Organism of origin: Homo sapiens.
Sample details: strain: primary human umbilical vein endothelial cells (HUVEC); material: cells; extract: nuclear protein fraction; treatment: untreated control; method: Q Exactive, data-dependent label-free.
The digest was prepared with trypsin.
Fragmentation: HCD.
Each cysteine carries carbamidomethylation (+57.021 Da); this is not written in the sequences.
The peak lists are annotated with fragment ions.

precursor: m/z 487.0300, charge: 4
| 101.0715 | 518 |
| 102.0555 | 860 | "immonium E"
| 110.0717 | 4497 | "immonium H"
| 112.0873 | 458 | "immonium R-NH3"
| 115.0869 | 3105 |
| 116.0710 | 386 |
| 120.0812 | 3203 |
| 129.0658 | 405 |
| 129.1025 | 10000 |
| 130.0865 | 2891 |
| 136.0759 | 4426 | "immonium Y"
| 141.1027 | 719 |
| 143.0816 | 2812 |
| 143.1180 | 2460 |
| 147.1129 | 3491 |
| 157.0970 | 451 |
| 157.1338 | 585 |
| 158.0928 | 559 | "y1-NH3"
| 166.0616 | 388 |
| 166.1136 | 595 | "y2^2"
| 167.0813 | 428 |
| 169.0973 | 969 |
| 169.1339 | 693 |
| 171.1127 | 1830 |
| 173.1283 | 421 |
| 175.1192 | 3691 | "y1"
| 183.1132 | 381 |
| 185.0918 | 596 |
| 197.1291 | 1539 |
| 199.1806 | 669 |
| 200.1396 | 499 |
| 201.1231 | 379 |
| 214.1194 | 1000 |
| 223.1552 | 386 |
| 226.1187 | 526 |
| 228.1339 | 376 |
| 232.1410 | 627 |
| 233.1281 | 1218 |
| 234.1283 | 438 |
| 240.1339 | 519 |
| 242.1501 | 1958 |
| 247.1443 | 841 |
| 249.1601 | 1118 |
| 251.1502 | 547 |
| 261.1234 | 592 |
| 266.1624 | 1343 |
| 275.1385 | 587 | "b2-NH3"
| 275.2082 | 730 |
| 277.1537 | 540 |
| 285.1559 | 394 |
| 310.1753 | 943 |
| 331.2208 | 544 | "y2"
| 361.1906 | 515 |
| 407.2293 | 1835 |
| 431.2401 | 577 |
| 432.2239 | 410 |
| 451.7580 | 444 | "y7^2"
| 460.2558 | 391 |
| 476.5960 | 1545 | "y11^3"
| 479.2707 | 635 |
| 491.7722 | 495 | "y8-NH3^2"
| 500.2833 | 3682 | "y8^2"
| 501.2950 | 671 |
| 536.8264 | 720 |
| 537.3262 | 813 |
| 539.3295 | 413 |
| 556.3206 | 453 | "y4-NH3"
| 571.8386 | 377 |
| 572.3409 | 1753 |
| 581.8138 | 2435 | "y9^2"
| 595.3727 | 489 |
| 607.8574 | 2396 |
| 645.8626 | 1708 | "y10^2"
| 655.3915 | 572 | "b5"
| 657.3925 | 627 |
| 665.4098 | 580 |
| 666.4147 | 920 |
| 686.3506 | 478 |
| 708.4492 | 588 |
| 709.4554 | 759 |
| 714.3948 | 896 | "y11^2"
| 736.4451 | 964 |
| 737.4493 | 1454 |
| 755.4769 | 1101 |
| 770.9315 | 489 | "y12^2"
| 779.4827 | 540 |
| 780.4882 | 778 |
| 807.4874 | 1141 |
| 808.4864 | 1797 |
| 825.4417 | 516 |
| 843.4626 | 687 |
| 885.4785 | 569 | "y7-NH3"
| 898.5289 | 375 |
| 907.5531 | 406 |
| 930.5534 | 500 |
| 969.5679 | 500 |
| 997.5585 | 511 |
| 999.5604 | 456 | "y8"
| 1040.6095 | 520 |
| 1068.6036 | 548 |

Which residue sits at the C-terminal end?
R = arginine.

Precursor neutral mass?
Neutral mass = 4 × (m/z − 1.00728) = 1944.091 Da.

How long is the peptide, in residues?
Residue count: 15.

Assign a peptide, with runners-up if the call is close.
KYIIHKYPSLELERR (0.99)

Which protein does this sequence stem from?
Heterochromatin protein 1-binding protein 3 (HP1BP3, Q5SSJ5), residues 185 to 199.

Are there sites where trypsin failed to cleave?
Number missed: 3, directly after K1, K6 and R14.